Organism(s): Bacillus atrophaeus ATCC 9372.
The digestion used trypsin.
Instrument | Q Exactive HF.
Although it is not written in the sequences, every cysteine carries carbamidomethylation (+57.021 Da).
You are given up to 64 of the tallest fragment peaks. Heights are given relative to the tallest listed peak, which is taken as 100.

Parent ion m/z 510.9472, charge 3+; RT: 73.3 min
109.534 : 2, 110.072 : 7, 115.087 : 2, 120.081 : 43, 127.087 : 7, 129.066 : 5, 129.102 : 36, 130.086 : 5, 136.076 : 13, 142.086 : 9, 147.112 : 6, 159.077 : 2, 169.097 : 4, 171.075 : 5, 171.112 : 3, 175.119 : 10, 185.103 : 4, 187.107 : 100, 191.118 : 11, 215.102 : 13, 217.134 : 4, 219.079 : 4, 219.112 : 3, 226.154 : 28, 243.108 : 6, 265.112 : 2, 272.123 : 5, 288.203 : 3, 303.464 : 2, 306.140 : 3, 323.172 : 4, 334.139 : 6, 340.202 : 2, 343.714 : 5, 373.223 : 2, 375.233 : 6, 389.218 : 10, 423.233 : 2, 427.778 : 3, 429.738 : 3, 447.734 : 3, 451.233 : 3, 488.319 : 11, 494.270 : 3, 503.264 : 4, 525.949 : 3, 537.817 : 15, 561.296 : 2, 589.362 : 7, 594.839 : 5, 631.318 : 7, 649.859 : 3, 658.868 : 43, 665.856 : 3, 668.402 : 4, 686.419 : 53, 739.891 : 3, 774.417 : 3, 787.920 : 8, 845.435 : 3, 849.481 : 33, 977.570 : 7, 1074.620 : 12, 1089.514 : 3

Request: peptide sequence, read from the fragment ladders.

The precursor has m/z 510.9472 and charge 3+, which gives a neutral mass of 1529.820 Da.

y series read C-terminus first; origin at water plus a proton (19.018):
y1 175.119: +156.101 = R
y2 288.203: +113.084 = L/I
y3 375.233: +87.030 = S
y4 488.319: +113.086 = L/I
y5 589.362: +101.043 = T
y6 686.419: +97.057 = P
y7 849.481: +163.062 = Y
y8 977.570: +128.089 = K
y9 1074.620: +97.050 = P
From the last y ion to the intact peptide (MH+): 456.21 = residues not identified by this step

Stepping through the b ions from the N-terminus, beginning from a proton (1.007):
b2 215.102: +214.095 = maybe D + V; order not shown
b3 272.123: +57.021 = G

From b 272.123, y 1074.620 and the neutral mass: 185.09 = maybe A + N, or G + Q; order not shown

What the steps support is [gap 214.095]G[gap 185.09]PKYPTLSLR; they leave the rest open. L stands for leucine or isoleucine, which have the same mass.

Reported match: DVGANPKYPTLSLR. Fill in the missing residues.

- DV: calculated 214.095, observed 214.095
- AN: calculated 185.080, observed 185.09
Whole peptide: calculated 1529.820 Da, measured 1529.820.

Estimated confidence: confident
Labelled peaks:
m/z 129.07: internal-GA
m/z 136.08: imm. Y
m/z 175.12: y1
m/z 187.11: a2
m/z 215.10: b2
m/z 226.15: internal-PK
m/z 243.11: internal-GAN
m/z 272.12: b3
m/z 288.20: y2
m/z 343.71: y6^2+
m/z 375.23: y3
m/z 389.22: internal-PKY
m/z 488.32: y4
m/z 503.26: internal-NPKY
m/z 537.82: y9^2+
m/z 589.36: y5
m/z 594.84: y10^2+
m/z 649.86: y12-H2O^2+
m/z 658.87: y12^2+
m/z 668.40: y6-H2O
m/z 686.42: y6
m/z 849.48: y7
m/z 977.57: y8
m/z 1074.62: y9